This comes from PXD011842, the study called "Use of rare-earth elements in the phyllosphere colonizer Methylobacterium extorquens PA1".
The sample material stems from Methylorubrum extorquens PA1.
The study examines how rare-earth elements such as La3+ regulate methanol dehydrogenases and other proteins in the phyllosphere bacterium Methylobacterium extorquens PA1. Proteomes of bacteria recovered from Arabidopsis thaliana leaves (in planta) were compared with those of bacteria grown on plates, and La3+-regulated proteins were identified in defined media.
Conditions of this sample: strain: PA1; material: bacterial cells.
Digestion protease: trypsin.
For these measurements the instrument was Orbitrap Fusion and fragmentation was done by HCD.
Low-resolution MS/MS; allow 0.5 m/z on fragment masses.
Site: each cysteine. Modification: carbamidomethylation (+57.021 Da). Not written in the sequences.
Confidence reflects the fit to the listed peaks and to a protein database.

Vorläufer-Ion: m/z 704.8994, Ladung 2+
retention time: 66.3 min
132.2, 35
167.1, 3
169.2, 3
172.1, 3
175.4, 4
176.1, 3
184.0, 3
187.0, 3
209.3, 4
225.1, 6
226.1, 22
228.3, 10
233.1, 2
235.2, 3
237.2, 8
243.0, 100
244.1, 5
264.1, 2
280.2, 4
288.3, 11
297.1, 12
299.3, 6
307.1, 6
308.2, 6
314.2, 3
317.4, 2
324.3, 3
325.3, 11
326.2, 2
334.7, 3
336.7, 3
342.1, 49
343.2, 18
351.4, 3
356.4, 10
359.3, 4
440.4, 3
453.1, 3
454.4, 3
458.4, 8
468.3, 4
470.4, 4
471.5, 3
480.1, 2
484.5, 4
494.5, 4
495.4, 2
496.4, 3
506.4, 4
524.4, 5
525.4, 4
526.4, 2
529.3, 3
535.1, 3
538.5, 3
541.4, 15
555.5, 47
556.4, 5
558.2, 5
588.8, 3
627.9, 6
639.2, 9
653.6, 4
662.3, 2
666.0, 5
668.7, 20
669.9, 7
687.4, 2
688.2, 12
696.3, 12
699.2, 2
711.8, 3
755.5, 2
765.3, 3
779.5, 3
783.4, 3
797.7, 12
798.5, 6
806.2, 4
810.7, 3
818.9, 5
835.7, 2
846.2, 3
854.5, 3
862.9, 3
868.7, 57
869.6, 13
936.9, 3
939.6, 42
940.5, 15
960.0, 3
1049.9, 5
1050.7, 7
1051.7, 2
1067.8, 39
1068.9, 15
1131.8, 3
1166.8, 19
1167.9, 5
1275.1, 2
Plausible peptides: {"NQVQAAELPGLLR": "99%"}
Mods: none
Calculated monoisotopic mass: 1407.7834 Da
Mass error: +0.6 ppm
Matched intensity: 63%
Protein: MucR family transcriptional regulator (KEC54_00640, A0AAX3WF34)
Order taken from the database: N1-Q2, G10-L11
Peak identities:
175.4,y1
226.1,b2-NH3
243.0,b2
288.3,y2
314.2,a3
324.3,b3-H2O
325.3,b3-NH3
342.1,b3
440.4,y4-H2O
458.4,y4
524.4,b5-NH3
541.4,b5
555.5,y5
556.4,y5 iso1
639.2,y12-H2O^2
668.7,y6
669.9,y6 iso1
779.5,y7-H2O
797.7,y7
798.5,y7 iso1
854.5,b8
868.7,y8
869.6,y8 iso1
939.6,y9
940.5,y9 iso1
1050.7,y10-NH3
1051.7,y10-NH3 iso1
1067.8,y10
1068.9,y10 iso1
1166.8,y11
1167.9,y11 iso1